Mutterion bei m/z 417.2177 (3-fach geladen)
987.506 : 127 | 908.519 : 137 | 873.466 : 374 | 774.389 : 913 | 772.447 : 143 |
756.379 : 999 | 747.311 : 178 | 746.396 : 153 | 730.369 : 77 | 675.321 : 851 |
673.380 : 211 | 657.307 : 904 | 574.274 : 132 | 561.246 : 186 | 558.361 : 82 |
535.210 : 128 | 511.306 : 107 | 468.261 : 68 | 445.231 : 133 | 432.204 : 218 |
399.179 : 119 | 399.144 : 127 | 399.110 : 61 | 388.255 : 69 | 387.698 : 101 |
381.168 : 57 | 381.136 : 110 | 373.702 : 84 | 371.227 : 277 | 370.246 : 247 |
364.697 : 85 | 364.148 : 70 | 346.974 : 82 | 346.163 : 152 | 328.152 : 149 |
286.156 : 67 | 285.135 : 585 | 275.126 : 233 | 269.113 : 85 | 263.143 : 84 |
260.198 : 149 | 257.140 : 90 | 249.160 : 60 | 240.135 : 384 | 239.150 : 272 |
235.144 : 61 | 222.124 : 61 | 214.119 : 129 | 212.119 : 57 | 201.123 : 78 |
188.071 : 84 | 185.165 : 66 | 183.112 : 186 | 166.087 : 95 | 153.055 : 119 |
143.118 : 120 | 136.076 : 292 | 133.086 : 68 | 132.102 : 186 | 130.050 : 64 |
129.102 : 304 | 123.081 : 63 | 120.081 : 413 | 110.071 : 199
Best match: HHAVETVVNML
Match probability: 99%
Molecular formula: C54H88N16O16S | Mass error: +2.2 ppm | Bonds covered: 9 of 10 | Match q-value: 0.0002 | Protein match: Dedicator of cytokinesis protein 9 (DOCK9, Q9BZ29) | Location: 994-1004 | Neutral mass: 1248.631 Da | Residues whose order the peaks leave open: none
Peak assignments:
- 110.07: imm H
- 132.10: y1
- 183.11: int TV-H2O
- 201.12: int TV
- 214.12: int VN
- 263.14: y2
- 275.13: b2
- 328.15: b3-H2O
- 346.16: b3
- 387.70: b7++
- 445.23: b4
- 574.27: b5
- 657.31: b6-H2O
- 675.32: b6
- 746.40: a7
- 756.38: b7-H2O
- 774.39: b7
- 873.47: b8
- 987.51: b9

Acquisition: Sample source (organism): Homo sapiens. The sample: material: primary tumor tissue (colon); clinical group: colorectal adenocarcinoma; extract: HLA class I peptides (W6/32 immunoprecipitation). Undigested sample; no protease applied. These spectra were measured on Orbitrap Ascend.